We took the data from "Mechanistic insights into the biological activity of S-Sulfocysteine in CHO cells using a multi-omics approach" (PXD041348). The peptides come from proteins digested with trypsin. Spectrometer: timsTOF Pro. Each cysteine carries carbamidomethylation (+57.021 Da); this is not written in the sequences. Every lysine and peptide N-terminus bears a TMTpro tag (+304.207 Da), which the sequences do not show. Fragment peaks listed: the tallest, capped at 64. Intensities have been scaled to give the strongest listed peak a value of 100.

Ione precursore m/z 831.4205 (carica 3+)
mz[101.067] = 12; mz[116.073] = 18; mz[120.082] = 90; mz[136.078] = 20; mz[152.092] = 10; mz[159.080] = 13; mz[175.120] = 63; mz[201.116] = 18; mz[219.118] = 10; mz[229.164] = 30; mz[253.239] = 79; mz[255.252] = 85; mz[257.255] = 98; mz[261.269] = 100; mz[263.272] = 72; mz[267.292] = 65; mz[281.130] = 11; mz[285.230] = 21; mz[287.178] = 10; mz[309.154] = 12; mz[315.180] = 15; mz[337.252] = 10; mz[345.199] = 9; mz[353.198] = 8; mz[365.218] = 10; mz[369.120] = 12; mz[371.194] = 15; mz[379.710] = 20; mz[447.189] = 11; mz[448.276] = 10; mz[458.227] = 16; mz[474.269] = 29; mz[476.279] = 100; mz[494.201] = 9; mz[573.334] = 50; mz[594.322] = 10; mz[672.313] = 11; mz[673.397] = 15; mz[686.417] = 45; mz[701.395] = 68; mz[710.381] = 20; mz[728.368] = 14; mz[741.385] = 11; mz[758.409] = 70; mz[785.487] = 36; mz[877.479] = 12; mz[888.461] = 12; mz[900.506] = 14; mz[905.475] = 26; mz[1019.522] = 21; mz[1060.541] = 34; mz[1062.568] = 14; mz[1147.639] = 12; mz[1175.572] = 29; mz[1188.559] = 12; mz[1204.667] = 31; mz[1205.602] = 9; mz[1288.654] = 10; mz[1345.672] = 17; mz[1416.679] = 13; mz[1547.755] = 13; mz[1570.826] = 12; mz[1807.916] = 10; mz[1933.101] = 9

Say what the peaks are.
ion	m/z
imm F	120.082
y1	175.120
a2	448.276
y4	474.269
b2	476.279
b3	573.334
internal PQGFNQ	672.313
a4	673.397
y6	686.417
b4	701.395
y13-H2O²⁺	728.368
b5-NH3	741.385
b5	758.409
y7	785.487
a6	877.479
b6-NH3	888.461
y8	900.506
b6	905.475
b7	1019.522
y9	1060.541
y10	1175.572
y11	1288.654
y12	1345.672

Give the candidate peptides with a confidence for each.
1. GNPQGFNQGLDCDVIVAEVR [99%]

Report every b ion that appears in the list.
b2, b3, b4, b5, b6 and b7.